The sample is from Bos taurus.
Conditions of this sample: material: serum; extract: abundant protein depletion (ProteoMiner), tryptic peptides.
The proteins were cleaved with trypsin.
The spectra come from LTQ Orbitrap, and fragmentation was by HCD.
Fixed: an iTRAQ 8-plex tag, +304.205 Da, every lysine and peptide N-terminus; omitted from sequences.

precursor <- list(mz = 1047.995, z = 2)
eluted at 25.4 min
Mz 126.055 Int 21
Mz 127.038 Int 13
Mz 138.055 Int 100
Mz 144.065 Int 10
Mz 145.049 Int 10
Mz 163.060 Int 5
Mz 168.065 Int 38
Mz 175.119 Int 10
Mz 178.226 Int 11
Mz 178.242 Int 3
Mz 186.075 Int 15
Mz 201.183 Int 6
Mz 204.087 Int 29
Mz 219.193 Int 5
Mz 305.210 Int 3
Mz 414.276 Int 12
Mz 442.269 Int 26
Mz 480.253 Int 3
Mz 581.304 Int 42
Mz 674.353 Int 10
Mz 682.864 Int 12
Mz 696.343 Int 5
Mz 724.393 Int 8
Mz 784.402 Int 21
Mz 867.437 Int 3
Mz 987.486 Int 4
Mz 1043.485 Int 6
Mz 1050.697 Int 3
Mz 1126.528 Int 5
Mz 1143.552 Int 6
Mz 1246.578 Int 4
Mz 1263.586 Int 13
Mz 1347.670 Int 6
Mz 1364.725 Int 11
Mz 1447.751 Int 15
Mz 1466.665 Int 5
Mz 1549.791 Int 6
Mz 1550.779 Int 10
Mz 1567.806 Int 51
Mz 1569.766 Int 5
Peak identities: 175.119 y1 +R; 480.253 y4 +FSA; 581.304 y5 +T; 696.343 y6 +D; 442.269 b1 +H; 414.276 a1; 138.055 HexNAc fragment oxonium; 144.065 HexNAc fragment oxonium; 168.065 HexNAc-2H2O oxonium; 186.075 HexNAc-H2O oxonium; 204.087 HexNAc oxonium; 682.864 Y0^2; 784.402 Y1^2; 1364.725 Y0; 1567.806 Y1; 305.210 tag ion
Sequences that fit:
1) HLN(HexNAc2Hex2)DTFSAR (90%)
Molecular formula: C80[13C]7H139N20[15N]O38 | Theoretical neutral mass: 2093.9795 Da | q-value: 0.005 | Neutral mass: 2093.975 Da